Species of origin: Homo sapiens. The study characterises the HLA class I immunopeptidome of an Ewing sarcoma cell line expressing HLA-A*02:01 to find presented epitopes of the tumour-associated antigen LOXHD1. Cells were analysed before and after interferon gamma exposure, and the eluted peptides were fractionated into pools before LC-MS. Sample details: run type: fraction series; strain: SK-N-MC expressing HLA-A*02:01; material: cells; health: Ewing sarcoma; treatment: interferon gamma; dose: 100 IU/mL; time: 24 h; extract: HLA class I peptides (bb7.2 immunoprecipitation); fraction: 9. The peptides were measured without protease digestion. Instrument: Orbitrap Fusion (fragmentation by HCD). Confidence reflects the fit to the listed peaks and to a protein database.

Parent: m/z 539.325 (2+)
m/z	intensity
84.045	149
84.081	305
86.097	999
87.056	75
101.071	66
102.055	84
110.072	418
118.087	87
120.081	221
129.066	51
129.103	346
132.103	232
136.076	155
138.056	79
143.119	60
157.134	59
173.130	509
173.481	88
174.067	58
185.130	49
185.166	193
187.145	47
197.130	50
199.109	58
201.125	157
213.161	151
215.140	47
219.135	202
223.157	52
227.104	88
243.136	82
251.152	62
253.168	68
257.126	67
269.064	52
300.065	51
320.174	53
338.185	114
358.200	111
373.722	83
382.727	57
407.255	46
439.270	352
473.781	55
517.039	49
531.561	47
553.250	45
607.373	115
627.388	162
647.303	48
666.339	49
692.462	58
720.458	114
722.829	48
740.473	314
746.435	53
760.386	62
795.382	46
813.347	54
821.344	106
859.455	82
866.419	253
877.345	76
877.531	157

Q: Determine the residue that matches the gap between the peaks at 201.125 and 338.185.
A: The distance between the peaks is 137.060, which fits the residue mass of histidine (H), 137.059.

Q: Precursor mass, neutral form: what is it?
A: 1076.635 Da, obtained as 2 × (m/z − 1.00728).

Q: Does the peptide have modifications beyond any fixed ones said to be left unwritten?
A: Negative.

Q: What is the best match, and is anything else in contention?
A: SLHLRIPEI
Conf.: almost certain, 99%

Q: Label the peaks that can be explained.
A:
84.045 Imm-E-H2O
86.097 Imm-L/I
102.055 Imm-E
110.072 Imm-H
132.103 y_1
173.130 a_2
199.109 internal PE-CO
201.125 b_2
223.157 internal LH-CO
227.104 internal PE
243.136 y_2-H2O
251.152 internal LH
320.174 b_3-H2O
338.185 b_3
358.200 y_3
407.255 internal HLR
439.270 y_7^2
473.781 b_8^2
607.373 b_5
627.388 y_5
692.462 a_6
720.458 b_6
740.473 y_6
877.531 y_7

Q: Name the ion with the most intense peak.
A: m/z 86.097: Imm-L/I, the immonium ion of leucine or isoleucine.

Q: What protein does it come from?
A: Solute carrier family 15 member 4 (SLC15A4, Q8N697), residues 346 to 354.

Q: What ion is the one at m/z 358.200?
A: That peak, m/z 358.200, is y_3: the last 3 residues (PEI), charge 1+.